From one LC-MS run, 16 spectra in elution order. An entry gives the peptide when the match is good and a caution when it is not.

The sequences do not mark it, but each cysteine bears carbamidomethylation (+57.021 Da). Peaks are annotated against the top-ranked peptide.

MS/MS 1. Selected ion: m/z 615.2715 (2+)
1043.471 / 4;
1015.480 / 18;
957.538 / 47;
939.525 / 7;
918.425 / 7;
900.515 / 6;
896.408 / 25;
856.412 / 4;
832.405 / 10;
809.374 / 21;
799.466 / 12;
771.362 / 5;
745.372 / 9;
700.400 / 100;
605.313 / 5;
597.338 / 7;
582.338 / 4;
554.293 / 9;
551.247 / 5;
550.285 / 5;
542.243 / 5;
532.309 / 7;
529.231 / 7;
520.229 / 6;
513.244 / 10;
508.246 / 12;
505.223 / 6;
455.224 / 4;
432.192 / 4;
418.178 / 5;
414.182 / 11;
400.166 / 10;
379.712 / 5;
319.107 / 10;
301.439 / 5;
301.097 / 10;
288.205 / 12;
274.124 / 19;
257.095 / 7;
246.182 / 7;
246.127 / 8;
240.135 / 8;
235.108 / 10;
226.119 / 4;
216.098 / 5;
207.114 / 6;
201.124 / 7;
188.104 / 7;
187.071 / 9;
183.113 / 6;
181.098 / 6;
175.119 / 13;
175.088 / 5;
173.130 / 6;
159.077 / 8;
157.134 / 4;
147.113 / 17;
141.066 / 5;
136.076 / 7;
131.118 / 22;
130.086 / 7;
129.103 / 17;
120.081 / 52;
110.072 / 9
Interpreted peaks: y1 +K (147.113); y2 +V (246.182); y5 +TEE (605.313); y7 +GM[Oxidation] (809.374); y8 +S (896.408); y9 +F (1043.471); b2 +AD (187.071); y1-H2O (129.103); y1-NH3 (130.086); y7-CH4SO (745.372); y8-CH4SO (832.405); y9-H2O++ (513.244); a2 (159.077); immonium F (120.081)
Top hit: ADFSGM[Oxidation]TEEVK
Certainty: near certain, 99%
Theoretical neutral mass: 1228.5282 Da

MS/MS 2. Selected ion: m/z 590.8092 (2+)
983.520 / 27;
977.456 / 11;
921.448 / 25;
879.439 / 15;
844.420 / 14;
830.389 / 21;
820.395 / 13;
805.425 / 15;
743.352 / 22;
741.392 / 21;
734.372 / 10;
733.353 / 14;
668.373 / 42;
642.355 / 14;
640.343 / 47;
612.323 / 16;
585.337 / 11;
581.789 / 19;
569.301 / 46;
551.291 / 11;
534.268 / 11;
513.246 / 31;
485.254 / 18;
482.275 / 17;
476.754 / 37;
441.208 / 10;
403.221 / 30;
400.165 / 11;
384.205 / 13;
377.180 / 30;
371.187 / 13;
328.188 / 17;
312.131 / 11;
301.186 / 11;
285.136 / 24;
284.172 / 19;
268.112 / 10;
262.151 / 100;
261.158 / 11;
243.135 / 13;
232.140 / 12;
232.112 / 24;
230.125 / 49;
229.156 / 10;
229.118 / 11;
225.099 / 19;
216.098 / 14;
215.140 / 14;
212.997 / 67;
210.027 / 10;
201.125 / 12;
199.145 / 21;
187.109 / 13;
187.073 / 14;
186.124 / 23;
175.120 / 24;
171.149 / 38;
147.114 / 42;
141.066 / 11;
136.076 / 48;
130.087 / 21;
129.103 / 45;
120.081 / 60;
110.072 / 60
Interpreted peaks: y1 +K (147.114); y2 +H (284.172); y4 +PT (482.275); y5 +S (569.301); y6 +V (668.373); y7 +H (805.425); y7++ (403.221); y8++ +F (476.754); y9++ +D (534.268); b2 +LD (229.118); b4 +FH (513.246); b5 +V (612.323); y1-H2O (129.103); y1-NH3 (130.087); y5-H2O (551.291); b8-H2O (879.439); a2 (201.125); a4 (485.254); internal FHV (384.205); internal DFH (400.165); immonium H (110.072); immonium F (120.081)
Top hit: LDFHVSPTHK
Certainty: near certain, 99%
Theoretical neutral mass: 1179.6037 Da

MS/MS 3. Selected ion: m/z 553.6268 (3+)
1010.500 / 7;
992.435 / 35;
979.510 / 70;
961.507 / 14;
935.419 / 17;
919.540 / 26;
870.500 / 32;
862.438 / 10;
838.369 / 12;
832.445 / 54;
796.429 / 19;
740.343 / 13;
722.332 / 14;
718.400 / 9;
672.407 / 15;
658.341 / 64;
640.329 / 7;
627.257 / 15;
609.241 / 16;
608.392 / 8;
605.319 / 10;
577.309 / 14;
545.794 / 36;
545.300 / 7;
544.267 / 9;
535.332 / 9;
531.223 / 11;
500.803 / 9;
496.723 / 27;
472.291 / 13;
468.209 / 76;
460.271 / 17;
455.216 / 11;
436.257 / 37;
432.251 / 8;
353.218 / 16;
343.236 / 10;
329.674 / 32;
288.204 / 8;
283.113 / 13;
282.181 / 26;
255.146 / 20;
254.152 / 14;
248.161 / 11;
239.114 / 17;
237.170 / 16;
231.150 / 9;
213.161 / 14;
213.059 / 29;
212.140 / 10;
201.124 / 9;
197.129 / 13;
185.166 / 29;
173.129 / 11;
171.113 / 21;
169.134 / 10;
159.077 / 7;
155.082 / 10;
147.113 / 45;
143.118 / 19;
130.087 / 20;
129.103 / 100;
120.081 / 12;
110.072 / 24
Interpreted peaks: y1 +K (147.113); y3 +PV (343.236); y5 +HK (608.392); y8 +PVD (919.540); y8++ (460.271); b2 +HT (239.114); b5 +WDS (627.257); b6 +L (740.343); y1-H2O (129.103); y1-NH3 (130.087); b5-H2O (609.241); b6-H2O (722.332); immonium H (110.072)
Top hit: HTWDSLPVDHKPVK
Certainty: very likely, 90%
Theoretical neutral mass: 1657.8576 Da
Likely also present: KFNIEETVK (2+, m/z 554.31): y5 (605.319); y6 (718.400); y7 (832.445); b7 (862.438); b8 (961.507); y8 (979.510)

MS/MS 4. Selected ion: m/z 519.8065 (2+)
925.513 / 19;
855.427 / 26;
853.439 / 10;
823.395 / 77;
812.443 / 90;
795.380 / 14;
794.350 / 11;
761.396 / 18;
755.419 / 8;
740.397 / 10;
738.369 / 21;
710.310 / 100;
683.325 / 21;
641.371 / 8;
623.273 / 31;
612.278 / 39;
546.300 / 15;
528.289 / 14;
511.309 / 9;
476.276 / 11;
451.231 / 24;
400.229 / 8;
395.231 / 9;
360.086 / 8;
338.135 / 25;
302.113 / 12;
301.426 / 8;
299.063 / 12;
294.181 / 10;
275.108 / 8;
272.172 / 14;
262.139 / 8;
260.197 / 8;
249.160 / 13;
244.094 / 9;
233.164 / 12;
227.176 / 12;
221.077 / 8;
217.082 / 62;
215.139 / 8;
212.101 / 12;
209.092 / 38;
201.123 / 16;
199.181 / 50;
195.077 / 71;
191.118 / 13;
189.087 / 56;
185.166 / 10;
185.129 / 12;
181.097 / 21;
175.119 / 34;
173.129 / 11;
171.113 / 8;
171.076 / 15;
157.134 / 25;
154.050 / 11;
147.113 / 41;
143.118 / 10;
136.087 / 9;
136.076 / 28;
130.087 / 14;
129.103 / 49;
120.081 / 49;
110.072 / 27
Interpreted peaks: y1 +R (175.119); y2 +P (272.172); y3 +Q (400.229); y4 +Q (528.289); y5 +L (641.371); y6 +N (755.419); y7 +G (812.443); y8 +L (925.513); b2 +IL (227.176); a2 (199.181)
Top hit: ILGNLQQPR
Certainty: near certain, 99%
Theoretical neutral mass: 1037.5982 Da

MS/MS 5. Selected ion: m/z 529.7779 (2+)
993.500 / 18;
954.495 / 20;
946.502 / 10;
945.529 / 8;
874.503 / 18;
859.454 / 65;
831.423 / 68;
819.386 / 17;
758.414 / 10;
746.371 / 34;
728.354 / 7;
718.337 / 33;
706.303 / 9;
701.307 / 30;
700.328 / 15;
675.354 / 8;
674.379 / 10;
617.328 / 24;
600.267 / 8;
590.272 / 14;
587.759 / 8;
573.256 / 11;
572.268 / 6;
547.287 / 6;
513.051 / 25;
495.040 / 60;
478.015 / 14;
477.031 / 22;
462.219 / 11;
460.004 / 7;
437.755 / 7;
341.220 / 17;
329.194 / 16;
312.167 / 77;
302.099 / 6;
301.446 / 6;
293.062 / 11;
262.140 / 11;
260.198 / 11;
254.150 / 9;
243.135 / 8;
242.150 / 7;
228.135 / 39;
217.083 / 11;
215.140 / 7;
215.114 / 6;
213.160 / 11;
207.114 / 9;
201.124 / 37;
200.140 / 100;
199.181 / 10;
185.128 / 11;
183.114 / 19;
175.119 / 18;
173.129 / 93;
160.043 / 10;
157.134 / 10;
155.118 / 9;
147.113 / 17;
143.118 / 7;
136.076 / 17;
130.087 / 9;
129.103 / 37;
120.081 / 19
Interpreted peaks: y1 +K (147.113); y2 +D (262.140); y4 +AE (462.219); y5 +Q (590.272); y6 +Q (718.337); y7 +I (831.423); b2 +NL (228.135); b3 +I (341.220); y1-H2O (129.103); y1-NH3 (130.087); y5-H2O (572.268); y5-NH3 (573.256); y6-H2O (700.328); y6-NH3 (701.307); a2 (200.140)
Top hit: NLIQQAEDK
Certainty: near certain, 99%
Theoretical neutral mass: 1057.5404 Da

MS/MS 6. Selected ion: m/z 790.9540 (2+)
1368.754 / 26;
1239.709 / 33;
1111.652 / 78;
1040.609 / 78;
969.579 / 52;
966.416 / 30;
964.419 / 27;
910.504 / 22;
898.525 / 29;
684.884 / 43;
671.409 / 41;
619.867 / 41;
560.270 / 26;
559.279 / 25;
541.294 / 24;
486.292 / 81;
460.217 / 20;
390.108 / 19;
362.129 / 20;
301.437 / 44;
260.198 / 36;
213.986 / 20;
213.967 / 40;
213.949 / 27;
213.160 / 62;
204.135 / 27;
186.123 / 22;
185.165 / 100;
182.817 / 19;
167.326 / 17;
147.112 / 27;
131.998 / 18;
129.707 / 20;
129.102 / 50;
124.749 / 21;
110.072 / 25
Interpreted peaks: y1 +K (147.112); y2 +L (260.198); y4 +PE (486.292); y6 +GK (671.409); y8 +NL (898.525); y9 +A (969.579); y10 +A (1040.609); y11 +A (1111.652); y12 +Q (1239.709); y13 +E (1368.754); y13++ (684.884); b2 +VI (213.160); b5 +EQA (541.294); b9 (910.504); y1-H2O (129.102); a2 (185.165); internal GK (186.123)
Top hit: VIEQAAANLGKPELK
Certainty: near certain, 99%
Theoretical neutral mass: 1579.8934 Da

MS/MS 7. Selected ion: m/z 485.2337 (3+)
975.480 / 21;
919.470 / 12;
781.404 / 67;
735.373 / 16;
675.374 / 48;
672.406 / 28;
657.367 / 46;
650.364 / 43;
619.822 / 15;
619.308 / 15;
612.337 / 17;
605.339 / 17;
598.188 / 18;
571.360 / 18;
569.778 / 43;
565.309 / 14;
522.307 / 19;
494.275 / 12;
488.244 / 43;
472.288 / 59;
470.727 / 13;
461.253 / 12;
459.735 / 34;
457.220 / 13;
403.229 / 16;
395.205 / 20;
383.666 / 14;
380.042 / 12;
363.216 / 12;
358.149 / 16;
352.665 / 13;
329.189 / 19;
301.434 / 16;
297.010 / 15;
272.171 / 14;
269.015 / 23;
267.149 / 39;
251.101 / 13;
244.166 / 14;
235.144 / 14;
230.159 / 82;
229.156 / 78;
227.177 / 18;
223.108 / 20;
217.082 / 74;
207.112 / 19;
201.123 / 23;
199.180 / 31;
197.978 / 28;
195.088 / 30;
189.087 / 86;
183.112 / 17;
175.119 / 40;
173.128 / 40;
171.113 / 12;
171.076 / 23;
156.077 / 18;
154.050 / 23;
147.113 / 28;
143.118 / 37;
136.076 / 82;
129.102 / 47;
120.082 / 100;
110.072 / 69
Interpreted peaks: y1 +R (175.119); y4 +AYI (522.307); y5 +Q (650.364); y6 +M (781.404); y7++ +H (459.735); y8 +G (975.480); y8++ (488.244); y9++ +Y (569.778); y10++ +V (619.308); b2 +SE (217.082); a2 (189.087); internal YGH (358.149); internal VYGH (457.220); immonium H (110.072); immonium Y (136.076)
Top hit: SEVYGHMQAYIR
Certainty: near certain, 99%
Theoretical neutral mass: 1452.6820 Da

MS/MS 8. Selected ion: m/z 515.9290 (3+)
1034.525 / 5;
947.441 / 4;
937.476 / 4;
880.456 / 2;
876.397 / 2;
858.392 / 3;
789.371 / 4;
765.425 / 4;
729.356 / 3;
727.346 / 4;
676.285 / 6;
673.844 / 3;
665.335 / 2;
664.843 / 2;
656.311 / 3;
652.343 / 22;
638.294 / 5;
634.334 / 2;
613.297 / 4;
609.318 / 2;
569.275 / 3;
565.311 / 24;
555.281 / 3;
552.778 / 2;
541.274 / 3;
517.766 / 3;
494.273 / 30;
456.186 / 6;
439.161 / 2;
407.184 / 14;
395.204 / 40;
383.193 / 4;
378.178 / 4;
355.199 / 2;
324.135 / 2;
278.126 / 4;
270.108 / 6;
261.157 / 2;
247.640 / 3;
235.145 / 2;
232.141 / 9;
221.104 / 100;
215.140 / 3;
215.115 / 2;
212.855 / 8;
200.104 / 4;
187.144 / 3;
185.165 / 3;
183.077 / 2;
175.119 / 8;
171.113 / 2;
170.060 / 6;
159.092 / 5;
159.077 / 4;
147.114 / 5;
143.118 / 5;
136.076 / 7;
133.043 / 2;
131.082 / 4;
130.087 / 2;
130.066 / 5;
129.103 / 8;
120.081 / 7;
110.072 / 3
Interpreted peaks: y1 +K (147.114); y9++ (552.778); y10++ +I (609.318); y11++ +E (673.844); b2 +AQ (200.104); y1-H2O (129.103); y1-NH3 (130.087); y11-H2O++ (664.843); y11-NH3++ (665.335); y12-NH3++ (729.356); b2-NH3 (183.077)
Top hit: AQEIEDDLRESLK
Certainty: very likely, 90%
Theoretical neutral mass: 1544.7682 Da

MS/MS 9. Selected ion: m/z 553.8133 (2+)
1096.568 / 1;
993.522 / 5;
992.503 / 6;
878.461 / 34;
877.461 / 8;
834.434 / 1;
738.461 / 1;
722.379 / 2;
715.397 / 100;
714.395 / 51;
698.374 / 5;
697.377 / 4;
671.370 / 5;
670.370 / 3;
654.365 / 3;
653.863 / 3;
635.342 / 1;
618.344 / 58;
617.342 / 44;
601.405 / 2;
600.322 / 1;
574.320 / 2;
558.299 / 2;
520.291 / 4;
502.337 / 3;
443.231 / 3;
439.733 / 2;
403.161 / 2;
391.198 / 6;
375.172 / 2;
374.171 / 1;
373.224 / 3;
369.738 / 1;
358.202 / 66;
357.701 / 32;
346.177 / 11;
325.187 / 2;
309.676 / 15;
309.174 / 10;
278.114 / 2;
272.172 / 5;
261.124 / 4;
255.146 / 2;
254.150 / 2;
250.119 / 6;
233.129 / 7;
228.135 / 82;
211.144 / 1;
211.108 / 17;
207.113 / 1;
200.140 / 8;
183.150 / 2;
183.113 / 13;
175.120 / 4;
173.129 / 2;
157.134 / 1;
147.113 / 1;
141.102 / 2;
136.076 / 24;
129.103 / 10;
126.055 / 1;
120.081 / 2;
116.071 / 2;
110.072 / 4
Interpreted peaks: y1 +K (147.113); y6 (635.342); y7 +S (722.379); y10 +SAL (993.522); y1-H2O (129.103); b2-H2O (183.113); b3-H2O (254.150); a2 (173.129); immonium F (120.081)
Top hit: ISALSFGQVGK
Certainty: likely, 70%
Not ruled out: something else - long shot, 30%
Likely also present: LNYPPFTPR (2+, m/z 552.80): y1 (175.120); b2 (228.135); y2 (272.172); b3 (391.198); y4 (520.291); y5 (617.342); y6 (714.395); y7 (877.461)

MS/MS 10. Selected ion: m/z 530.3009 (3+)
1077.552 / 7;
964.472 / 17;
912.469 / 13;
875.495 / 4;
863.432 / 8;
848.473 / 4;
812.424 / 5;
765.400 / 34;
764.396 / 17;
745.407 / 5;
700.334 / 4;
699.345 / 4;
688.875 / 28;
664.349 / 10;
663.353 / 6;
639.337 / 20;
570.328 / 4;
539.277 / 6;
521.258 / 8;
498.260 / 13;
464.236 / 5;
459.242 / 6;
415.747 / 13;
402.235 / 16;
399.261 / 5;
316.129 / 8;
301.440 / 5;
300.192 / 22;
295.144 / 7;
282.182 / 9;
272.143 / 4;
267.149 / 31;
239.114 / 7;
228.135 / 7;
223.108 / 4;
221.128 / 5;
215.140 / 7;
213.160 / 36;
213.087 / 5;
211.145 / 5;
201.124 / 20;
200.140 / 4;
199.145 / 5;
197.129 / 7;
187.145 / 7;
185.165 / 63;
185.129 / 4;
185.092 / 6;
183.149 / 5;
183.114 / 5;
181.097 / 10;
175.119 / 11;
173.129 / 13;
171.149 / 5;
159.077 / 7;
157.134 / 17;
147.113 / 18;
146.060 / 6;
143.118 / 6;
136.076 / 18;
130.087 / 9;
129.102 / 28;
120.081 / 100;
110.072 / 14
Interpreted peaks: y1 +K (147.113); y4 +EST (464.236); y8 (863.432); y9 +T (964.472); y10 +L (1077.552); y10++ (539.277); y12++ +SL (639.337); y13++ +V (688.875); y14++ +L (745.407); b2 +VL (213.160); b4 +VS (399.261); y1-H2O (129.102); y1-NH3 (130.087); a2 (185.165); internal LVS-H2O (282.182); internal LVS (300.192)
Top hit: VLVSLLTAGRDESTK
Certainty: near certain, 99%
Theoretical neutral mass: 1587.8832 Da

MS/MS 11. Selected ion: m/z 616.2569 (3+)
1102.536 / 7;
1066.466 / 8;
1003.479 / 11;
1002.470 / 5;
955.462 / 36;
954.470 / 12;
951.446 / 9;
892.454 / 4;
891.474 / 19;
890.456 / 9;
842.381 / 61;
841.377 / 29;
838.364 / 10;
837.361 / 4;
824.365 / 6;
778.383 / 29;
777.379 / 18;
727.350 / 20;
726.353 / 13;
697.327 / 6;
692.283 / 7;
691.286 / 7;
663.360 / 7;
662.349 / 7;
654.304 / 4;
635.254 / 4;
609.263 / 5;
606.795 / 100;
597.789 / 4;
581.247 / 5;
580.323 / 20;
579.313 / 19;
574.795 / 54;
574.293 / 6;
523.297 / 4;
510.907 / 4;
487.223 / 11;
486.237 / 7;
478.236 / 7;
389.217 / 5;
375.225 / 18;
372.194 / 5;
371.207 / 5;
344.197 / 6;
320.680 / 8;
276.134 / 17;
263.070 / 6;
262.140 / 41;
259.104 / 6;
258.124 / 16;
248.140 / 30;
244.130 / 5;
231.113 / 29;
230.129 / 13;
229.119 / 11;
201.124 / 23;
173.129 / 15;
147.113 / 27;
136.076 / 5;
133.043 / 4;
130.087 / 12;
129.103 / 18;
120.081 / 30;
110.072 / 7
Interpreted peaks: y5 (654.304); y7 +TS (842.381); b2 +SL (201.124); y7-CH4SO (778.383); y7-H2O (824.365); a2 (173.129); immonium F (120.081); immonium C(cam) (133.043)
Top hit: SLEDDICGDTSGM[Oxidation]FQR
Certainty: toss-up, 60%
Not ruled out: something else - toss-up, 40%
Likely also present: QFIDM[Oxidation]GFIDK (2+, m/z 615.30): y1 (147.113); y2 (262.140); b2 (276.134); y3 (375.225); b3 (389.217); y5 (579.313); y6 (726.353); y7 (841.377)

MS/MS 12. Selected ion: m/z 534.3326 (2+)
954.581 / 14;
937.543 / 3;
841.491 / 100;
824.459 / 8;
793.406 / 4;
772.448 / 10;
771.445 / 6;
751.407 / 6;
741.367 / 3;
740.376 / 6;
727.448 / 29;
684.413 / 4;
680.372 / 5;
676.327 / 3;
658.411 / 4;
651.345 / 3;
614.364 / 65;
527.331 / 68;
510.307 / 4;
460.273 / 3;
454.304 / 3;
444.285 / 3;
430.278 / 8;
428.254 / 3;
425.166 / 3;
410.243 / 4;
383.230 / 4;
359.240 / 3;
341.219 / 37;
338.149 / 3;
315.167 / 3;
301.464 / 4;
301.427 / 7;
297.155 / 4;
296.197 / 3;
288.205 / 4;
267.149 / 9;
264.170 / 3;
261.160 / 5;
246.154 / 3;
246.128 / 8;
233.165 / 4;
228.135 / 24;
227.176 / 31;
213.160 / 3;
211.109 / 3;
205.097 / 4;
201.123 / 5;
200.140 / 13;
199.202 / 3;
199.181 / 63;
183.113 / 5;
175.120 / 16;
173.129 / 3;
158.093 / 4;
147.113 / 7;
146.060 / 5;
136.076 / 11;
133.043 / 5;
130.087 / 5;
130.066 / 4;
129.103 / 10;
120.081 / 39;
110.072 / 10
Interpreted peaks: y1 +R (175.120); y2 +L (288.205); y3 +A (359.240); y4 +A (430.278); y5 +P (527.331); y5++ (264.170); y6 +S (614.364); y7 +L (727.448); y8 +N (841.491); y9 +L (954.581); b2 +IL (227.176); b3 +N (341.219); b4 +L (454.304); y1-NH3 (158.093); y5-NH3 (510.307); y8-NH3 (824.459); y9-NH3 (937.543); a2 (199.181); internal LS-CO (173.129); internal LS-H2O (183.113); internal LN-CO (200.140); internal LS (201.123); internal LN (228.135); internal NLS-H2O (297.155); internal NLS (315.167); internal LNLS (428.254)
Top hit: ILNLSPAALR
Certainty: near certain, 99%
Theoretical neutral mass: 1066.6499 Da

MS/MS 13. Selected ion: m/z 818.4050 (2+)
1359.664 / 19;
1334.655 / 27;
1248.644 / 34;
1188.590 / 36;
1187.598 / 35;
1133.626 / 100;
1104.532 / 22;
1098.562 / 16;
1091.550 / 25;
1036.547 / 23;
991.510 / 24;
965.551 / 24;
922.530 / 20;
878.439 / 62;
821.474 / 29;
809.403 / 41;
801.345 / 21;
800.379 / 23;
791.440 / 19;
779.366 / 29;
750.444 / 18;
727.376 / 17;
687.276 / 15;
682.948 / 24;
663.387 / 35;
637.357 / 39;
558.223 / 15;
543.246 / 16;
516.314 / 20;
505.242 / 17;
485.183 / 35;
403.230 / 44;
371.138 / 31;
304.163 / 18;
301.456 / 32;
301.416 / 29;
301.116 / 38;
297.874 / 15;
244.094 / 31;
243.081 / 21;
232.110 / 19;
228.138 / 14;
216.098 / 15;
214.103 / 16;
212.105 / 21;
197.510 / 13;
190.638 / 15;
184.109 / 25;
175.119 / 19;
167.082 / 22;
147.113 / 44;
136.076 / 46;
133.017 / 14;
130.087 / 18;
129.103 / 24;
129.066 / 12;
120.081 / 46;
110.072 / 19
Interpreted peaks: y1 +K (147.113); y5 (637.357); y6 +I (750.444); y7 +A (821.474); y8 +T (922.530); y10 +PN (1133.626); y11 +D (1248.644); y1-H2O (129.103); y1-NH3 (130.087); y12-NH3 (1359.664); b2-NH3 (243.081); b3-NH3 (371.138); b4-H2O (485.183); a2 (232.110); p-H2O++ (809.403); immonium F (120.081)
Top hit: QMQDPNTAITFLEK
Certainty: near certain, 99%
Theoretical neutral mass: 1634.7974 Da

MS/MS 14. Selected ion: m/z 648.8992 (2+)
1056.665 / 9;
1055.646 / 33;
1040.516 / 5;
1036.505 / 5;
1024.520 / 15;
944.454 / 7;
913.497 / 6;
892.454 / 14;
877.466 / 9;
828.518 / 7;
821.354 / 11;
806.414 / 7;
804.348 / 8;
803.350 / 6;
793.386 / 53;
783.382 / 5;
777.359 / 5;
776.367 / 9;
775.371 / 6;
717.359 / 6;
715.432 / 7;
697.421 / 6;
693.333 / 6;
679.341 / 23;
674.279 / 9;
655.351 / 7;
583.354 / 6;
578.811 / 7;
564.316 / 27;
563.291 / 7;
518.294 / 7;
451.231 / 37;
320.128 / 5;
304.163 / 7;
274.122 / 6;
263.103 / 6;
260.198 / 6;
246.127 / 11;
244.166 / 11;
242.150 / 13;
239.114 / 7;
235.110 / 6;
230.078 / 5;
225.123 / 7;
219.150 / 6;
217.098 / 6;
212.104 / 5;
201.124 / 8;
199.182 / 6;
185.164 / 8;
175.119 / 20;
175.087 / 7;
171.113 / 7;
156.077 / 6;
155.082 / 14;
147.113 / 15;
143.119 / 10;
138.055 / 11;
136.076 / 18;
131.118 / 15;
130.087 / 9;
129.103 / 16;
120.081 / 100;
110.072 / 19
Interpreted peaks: y1 +K (147.113); y2 +I (260.198); y6 (715.432); y7 +L (828.518); y10 +GGL (1055.646); b2 +LQ (242.150); y1-H2O (129.103); y1-NH3 (130.087); y6-H2O (697.421); y11-H2O++ (583.354); b2-NH3 (225.123)
Top hit: LQGGLLVDQIIK
Certainty: very likely, 90%
Theoretical neutral mass: 1295.7813 Da

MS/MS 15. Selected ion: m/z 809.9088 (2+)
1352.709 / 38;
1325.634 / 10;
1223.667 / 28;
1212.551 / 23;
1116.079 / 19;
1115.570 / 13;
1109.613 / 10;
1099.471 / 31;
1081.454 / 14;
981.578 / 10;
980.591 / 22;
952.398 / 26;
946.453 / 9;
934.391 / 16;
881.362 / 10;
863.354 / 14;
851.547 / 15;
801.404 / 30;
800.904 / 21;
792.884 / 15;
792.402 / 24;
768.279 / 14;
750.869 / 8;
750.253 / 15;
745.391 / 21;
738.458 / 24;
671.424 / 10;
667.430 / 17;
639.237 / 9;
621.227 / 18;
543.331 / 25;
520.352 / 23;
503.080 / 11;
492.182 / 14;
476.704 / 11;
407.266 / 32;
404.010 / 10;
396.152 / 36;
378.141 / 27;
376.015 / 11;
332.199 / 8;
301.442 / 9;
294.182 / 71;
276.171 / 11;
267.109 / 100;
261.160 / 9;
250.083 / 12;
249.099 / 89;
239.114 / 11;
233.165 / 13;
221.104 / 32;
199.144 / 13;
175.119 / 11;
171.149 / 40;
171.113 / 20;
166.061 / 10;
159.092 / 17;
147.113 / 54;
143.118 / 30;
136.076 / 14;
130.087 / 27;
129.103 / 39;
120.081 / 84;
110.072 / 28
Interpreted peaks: y1 +K (147.113); y2 +F (294.182); y3 +L (407.266); y4 +L (520.352); y6 +AF (738.458); y7 +I (851.547); y8 +E (980.591); y9 +E (1109.613); y10 +N (1223.667); y11 +E (1352.709); y12++ +H (745.391); b2 +EH (267.109); b3 +E (396.152); b5 +NE (639.237); b6 +E (768.279); b7 +I (881.362); b8 +A (952.398); b8++ (476.704); b9 +F (1099.471); b10 +L (1212.551); b11 +L (1325.634); y1-H2O (129.103); y1-NH3 (130.087); y2-H2O (276.171); b2-H2O (249.099); b3-H2O (378.141); b4-H2O (492.182); b5-H2O (621.227); b7-H2O (863.354); b8-H2O (934.391); b9-H2O (1081.454); a2 (239.114); p-H2O++ (800.904); p-NH3++ (801.404); internal FL-CO (233.165); internal FL (261.160); internal IAF (332.199); immonium H (110.072); immonium F (120.081)
Top hit: EHENEEIAFLLFK
Certainty: near certain, 99%
Theoretical neutral mass: 1617.8039 Da

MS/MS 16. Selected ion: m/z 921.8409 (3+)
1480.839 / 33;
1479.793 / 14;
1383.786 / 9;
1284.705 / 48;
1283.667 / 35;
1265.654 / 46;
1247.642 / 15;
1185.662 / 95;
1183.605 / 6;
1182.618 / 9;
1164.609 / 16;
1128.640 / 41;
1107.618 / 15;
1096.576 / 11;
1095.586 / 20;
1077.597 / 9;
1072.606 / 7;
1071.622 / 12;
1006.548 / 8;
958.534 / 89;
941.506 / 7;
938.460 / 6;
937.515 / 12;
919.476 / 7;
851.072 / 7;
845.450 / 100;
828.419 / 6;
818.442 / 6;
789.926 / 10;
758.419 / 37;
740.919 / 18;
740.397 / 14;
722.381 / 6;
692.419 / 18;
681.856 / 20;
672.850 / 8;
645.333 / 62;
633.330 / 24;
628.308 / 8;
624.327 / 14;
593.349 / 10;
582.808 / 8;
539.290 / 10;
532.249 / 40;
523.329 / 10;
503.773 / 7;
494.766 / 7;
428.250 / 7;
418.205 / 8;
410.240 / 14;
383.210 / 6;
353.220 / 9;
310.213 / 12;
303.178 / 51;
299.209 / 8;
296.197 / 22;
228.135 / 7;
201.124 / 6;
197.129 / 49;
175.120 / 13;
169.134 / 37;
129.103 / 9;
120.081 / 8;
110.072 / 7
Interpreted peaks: y1 +R (175.120); y2 +Q (303.178); y3 +D (418.205); y4 +N (532.249); y5 +I (645.333); y6 +L (758.419); y7 +S (845.450); y8 +L (958.534); y9 +I (1071.622); y10 +G (1128.640); y11 +G (1185.662); y13 +VV (1383.786); y14 +P (1480.839); b2 +VP (197.129); b3 +I (310.213); b5 +PW (593.349); b6 +V (692.419); b9 +SGT (937.515); b11 +SA (1095.586); b12 +S (1182.618); b13 +T (1283.667); b15 +PV (1479.793); y5-NH3 (628.308); y7-NH3 (828.419); y8-NH3 (941.506); b10-H2O (1006.548); b12-H2O (1164.609); b13-H2O (1265.654); a2 (169.134); internal LS (201.124); internal IN (228.135); internal PVV (296.197); internal PVVG (353.220); internal PWV (383.210); internal PVVGG (410.240); internal SLIN (428.250); internal PVVGGI (523.329)
Top hit: VPIPWVSGTSASTPVVGGILSLINDQR
Certainty: near certain, 98%
Theoretical neutral mass: 2762.4967 Da

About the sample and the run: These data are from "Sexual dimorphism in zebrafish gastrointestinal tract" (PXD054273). Sample species: Danio rerio. Experimental condition: material: gastrointestinal tract. Proteolysis was carried out with trypsin. Note that the data were acquired on Q Exactive HF with HCD fragmentation.